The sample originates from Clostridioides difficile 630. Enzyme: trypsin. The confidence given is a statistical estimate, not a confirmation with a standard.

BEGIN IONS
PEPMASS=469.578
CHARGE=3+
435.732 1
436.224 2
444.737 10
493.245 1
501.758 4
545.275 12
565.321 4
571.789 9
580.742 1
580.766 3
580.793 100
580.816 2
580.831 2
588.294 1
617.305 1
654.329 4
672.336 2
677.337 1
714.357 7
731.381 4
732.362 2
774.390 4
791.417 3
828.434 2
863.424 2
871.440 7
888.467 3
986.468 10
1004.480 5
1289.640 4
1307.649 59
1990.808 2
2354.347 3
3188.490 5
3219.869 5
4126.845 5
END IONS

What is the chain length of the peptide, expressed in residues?
Residue count: 12.

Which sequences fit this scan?
VFASNPPESFRR
Assignment confidence: 0.99

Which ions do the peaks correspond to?
y_10 2+	580.793
y_11	1307.649
y_9 2+	545.275
y_7 2+	444.737
y_10-H2O 2+	571.789
y_7-NH3	871.440
PPESFR internal	714.357
y_4	565.321
y_6-NH3	774.390
y_11-H2O	1289.640
y_11 2+	654.329
y_8 2+	501.758
y_6	791.417
y_7	888.467
y_7-NH3 2+	436.224
PESFR internal	617.305
y_8-NH3 2+	493.245
y_7-H2O 2+	435.732
y_5-NH3	677.337

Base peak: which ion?
The peak at m/z 580.793 is y_10 2+: the last 10 residues (ASNPPESFRR), charge 2+.

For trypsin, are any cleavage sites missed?
1, after R11.